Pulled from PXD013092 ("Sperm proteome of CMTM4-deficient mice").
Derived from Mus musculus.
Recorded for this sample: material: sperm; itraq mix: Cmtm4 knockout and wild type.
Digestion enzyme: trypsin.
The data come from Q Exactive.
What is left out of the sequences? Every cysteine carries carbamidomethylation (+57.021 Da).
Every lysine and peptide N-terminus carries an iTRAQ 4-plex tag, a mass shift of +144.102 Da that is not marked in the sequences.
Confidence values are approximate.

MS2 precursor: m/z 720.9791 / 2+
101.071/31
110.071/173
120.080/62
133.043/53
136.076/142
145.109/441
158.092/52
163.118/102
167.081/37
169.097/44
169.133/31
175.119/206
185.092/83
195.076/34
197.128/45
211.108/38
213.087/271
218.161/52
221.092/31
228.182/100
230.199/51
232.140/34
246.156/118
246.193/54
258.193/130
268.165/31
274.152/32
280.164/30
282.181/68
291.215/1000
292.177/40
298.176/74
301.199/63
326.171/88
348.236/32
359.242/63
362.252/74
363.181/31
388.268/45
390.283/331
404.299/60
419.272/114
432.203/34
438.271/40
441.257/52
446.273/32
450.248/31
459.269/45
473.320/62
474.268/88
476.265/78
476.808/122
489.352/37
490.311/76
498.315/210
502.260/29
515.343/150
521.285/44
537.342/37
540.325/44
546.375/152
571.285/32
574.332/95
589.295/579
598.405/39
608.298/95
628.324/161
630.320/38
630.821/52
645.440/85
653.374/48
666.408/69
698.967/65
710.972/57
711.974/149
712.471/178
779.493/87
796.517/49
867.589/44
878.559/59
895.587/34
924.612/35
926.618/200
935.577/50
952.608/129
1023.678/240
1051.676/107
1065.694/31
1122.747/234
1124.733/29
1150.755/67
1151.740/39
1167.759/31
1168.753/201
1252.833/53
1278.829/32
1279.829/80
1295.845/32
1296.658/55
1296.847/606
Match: TLRPALVGVVK [near certain]
Modified residues: only the fixed ones; Elemental formula: C61[13C]6H121N17[15N]2O15; Calculated monoisotopic mass: 1439.9432 Da; Error: +0.3 ppm; Explained intensity: 46%; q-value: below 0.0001; From protein: GrpE protein homolog 1, mitochondrial (Grpel1, Q99LP6); Protein positions: 205-215; Species: Mus musculus; Residues the ladder does not order: P4-L6
What each peak is: 291.22: y1, 145.11: cleaved tag, 390.28: y2, 1023.68: a9, 1122.75: a10, 498.32: b3-NH3, 926.62: y8, 712.47: prec-NH3 2+, 546.38: y4, 515.34: b3, 711.97: prec-H2O 2+, 952.61: b8, 476.81: b8 2+, 246.16: b1, 1051.68: b9, 779.49: b6-NH3, 645.44: y5, 666.41: b5-NH3, 282.18: int. PAL, 1150.76: b10, 359.24: b2, 878.56: b7-NH3, 218.16: a1, 935.58: b8-NH3, 796.52: b6, 867.59: a7, 438.27: int. PALVG, 598.41: y10 2+, 489.35: y3, 537.34: int. PALVGV, 924.61: a8, 895.59: b7, 1065.69: y9-NH3